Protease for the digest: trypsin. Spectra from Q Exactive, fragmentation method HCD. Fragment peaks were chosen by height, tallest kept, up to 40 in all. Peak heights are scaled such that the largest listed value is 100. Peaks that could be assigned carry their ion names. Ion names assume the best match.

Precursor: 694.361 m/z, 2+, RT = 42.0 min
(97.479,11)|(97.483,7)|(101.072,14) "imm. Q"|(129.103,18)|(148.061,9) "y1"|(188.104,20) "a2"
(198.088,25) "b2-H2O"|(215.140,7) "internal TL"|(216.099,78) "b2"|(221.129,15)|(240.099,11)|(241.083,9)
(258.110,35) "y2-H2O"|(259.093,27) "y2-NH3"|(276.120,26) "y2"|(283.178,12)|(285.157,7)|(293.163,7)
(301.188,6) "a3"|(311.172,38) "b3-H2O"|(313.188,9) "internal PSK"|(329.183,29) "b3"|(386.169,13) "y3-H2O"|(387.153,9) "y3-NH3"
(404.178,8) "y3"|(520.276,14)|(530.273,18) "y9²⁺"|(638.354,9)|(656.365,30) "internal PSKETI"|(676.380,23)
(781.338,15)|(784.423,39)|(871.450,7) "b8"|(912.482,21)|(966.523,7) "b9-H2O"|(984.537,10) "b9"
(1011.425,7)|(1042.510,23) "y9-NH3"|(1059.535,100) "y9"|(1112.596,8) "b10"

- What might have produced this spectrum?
  NTLPSKETIQQE, probability 0.99

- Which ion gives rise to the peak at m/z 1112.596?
  m/z 1112.596 corresponds to b10, i.e. the first 10 residues (NTLPSKETIQ), charge 1+.

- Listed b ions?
  b2, b3, b8, b9 and b10.